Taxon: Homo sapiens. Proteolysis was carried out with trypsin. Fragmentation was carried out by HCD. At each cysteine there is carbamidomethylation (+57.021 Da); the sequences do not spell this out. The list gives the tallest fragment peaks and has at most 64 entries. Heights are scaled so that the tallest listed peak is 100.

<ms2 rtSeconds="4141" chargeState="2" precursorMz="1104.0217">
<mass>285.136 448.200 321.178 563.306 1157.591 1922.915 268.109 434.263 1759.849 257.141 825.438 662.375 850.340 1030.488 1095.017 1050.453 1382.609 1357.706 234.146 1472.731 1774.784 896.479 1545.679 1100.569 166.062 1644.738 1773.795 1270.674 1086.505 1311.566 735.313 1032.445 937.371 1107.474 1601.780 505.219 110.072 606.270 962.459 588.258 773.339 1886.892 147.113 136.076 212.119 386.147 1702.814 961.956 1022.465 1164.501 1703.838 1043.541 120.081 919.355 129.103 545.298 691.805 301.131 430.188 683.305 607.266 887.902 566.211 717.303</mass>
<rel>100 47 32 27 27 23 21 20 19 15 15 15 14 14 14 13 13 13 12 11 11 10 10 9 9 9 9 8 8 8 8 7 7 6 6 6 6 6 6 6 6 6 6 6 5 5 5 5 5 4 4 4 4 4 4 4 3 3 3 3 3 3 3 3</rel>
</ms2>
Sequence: FHYGTEDSLGGFAYVEISSK (prob. 99%)
Modifications: none | Chemical formula: C101H143N23O33 | Precursor mass error: +3.2 ppm | Share of listed intensity explained: 90% | From protein: Tartrate-resistant acid phosphatase type 5 (ACP5, P13686) | Position in protein: 281-300 | Neutral mass: 2206.029 Da | Order taken from the database: none
Fragment ions: 110.072 is imm H, 120.081 is imm F, 129.103 is y1-H2O+, 136.076 is imm Y, 147.113 is y1+, 234.146 is y2+, 257.141 is a2+, 285.136 is b2+, 301.131 is internal-HY, 321.178 is y3+, 430.188 is b3-H2O+, 434.263 is y4+, 448.200 is b3+, 505.219 is b4+, 545.298 is y5-H2O+, 563.306 is y5+, 588.258 is b5-H2O+, 606.270 is b5+, 662.375 is y6+, 691.805 is b13++, 717.303 is b6-H2O+, 735.313 is b6+, 773.339 is b14++, 825.438 is y7+, 850.340 is b7+, 896.479 is y8+, 919.355 is b8-H2O+, 937.371 is b8+, 961.956 is y18++, 962.459 is y18++ M+1, 1022.465 is a9+, 1030.488 is y19++, 1032.445 is b9-H2O+, 1043.541 is y9+, 1050.453 is b9+, 1095.017 is parent-H2O++, 1100.569 is y10+, 1107.474 is b10+, 1157.591 is y11+, 1164.501 is b11+, 1270.674 is y12+, 1311.566 is b12+, 1357.706 is y13+, 1382.609 is b13+, 1472.731 is y14+, 1545.679 is b14+, 1601.780 is y15+, 1644.738 is b15+, 1702.814 is y16+, 1759.849 is y17+, 1773.795 is b16+, 1774.784 is b16+ M+1, 1922.915 is y18+